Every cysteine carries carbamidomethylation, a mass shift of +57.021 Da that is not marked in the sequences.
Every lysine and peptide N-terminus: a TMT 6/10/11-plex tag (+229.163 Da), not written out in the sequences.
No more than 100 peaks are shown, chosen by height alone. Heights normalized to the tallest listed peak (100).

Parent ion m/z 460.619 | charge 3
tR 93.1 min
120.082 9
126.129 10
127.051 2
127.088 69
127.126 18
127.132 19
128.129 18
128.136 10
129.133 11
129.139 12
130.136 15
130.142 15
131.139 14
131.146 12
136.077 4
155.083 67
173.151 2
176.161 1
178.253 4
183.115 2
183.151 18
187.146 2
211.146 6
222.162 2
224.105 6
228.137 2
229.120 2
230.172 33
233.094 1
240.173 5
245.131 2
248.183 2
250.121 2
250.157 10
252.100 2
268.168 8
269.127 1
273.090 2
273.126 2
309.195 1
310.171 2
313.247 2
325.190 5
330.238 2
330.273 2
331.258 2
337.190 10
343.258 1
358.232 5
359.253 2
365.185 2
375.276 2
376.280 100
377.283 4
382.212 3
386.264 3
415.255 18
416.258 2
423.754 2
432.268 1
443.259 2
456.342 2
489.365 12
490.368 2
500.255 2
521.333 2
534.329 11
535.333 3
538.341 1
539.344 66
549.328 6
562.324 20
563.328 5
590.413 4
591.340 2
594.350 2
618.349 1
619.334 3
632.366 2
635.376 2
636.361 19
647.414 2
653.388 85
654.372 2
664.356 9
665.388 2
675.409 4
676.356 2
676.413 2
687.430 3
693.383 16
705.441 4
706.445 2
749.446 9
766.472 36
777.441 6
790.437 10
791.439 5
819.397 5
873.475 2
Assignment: QGFLDTLK
Certainty: 0.99
Other candidates: none
Mods: only the fixed ones
Formula: C58[13C]8H108N12[15N]2O17
Calculated mass: 1378.8226 Da
Cleavages seen: 7 of 7
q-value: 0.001
Source protein: ABC transporter substrate-binding protein (Dhaf_2828, B8FXD3)
Species: Desulfitobacterium hafniense
Neutral mass: 1378.835 Da
Residues the ladder does not order: none
Ion assignments: 376.280 (y1); 489.365 (y2); 590.413 (y3); 705.441 (y4); 358.232 (b1); 415.255 (b2); 562.324 (b3); 675.409 (b4); 790.437 (b5); 359.253 (y1-NH3); 687.430 (y4-H2O); 873.475 (b6-H2O); 330.238 (a1); 534.329 (a3); 647.414 (a4); 120.082 (imm. F); 230.172 (intact tag); 126.129 (reporter); 127.126 (reporter); 127.132 (reporter); 128.129 (reporter); 128.136 (reporter); 129.133 (reporter); 129.139 (reporter); 130.136 (reporter); 130.142 (reporter); 131.139 (reporter); 131.146 (reporter); 377.283 (y1 isotope); 416.258 (b2 isotope); 490.368 (y2 isotope); 535.333 (a3 isotope); 563.328 (b3 isotope); 676.413 (b4 isotope); 706.445 (y4 isotope); 791.439 (b5 isotope)

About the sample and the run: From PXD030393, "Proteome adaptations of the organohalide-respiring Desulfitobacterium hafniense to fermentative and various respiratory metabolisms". Source organism: Desulfitobacterium hafniense DCB-2. Sample details: strain: DCB-2; material: cells; extract: OFF-Gel peptide fraction; fraction: 06. enzyme=trypsin. Measured on Orbitrap Fusion Lumos (HCD).